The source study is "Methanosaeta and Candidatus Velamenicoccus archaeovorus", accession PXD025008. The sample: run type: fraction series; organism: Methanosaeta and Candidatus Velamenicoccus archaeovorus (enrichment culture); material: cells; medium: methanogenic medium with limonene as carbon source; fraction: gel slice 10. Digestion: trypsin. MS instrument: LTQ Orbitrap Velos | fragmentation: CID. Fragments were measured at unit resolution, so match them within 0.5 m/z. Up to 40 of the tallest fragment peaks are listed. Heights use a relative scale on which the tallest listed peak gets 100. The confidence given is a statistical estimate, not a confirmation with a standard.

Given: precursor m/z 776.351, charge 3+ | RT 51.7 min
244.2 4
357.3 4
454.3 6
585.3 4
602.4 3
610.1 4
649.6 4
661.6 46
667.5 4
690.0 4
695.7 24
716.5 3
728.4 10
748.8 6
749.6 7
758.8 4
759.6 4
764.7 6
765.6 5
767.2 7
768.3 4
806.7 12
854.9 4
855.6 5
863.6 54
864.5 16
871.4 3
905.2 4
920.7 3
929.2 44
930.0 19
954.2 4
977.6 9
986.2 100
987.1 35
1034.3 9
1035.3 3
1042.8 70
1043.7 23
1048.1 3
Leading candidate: SGVLNMNDYDGNGYYFNAGKK (confidence 0.90)
Modified residues: none
Calculated monoisotopic mass: 2326.0324 Da
Matched intensity: 62%
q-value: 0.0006
Measured neutral mass: 2326.031 Da
Stretches of unproven order: S1-G2, G11-K21
Assignments:
- y11++, 610.1
- y12++ +D, 667.5
- y13++ +Y, 748.8
- y14++ +D, 806.7
- y15++ +N, 863.6
- y16++ +M, 929.2
- y17++ +N, 986.2
- y18++ +L, 1042.8
- y18+++, 695.7
- y19+++ +V, 728.4
- b3 +SGV, 244.2
- b4 +L, 357.3
- b6 +NM, 602.4
- b7 +N, 716.5
- y18-NH3++, 1034.3
- b5-NH3, 454.3
- b6-NH3, 585.3